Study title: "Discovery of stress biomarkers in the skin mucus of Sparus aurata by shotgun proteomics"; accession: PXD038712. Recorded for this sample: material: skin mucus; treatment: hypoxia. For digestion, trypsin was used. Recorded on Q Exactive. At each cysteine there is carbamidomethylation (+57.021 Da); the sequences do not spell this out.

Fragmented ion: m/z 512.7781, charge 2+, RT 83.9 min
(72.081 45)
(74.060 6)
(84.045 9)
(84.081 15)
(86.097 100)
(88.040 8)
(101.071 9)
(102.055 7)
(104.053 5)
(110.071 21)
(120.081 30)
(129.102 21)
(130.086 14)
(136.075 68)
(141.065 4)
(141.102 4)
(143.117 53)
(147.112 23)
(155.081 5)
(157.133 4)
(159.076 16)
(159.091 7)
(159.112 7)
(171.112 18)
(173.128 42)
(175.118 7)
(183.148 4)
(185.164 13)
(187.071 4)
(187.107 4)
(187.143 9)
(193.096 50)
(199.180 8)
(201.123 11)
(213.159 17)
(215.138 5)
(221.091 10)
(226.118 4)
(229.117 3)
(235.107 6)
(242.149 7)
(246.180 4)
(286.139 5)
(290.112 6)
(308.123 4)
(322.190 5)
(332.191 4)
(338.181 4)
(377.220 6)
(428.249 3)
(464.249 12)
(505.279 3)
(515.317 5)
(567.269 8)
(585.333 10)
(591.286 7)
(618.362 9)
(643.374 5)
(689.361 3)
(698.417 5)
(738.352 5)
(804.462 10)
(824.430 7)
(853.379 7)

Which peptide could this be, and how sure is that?
GYSVLQMVK
Confidence in the match: 0.99

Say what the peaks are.
L/I immonium at 86.10, Y immonium at 136.08, a2 at 193.10, V immonium at 72.08, y1 at 147.11, y1-H2O at 129.10, internal VL at 213.16, K-NH3 immonium at 84.08, y1-NH3 at 130.09, internal VL-CO at 185.16, b2 at 221.09, y7 at 804.46, y5 at 618.36, Q-NH3 immonium at 84.05, Q immonium at 101.07, internal LQ at 242.15, internal SV-CO at 159.11, y3 at 377.22, b3-H2O at 290.11, M immonium at 104.05, internal SV at 187.11, b3 at 308.12, y2 at 246.18, internal SVLQ at 428.25, y4 at 505.28

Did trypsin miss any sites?
There are none.

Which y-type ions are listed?
y1, y2, y3, y4, y5 and y7.

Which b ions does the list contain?
b2 and b3.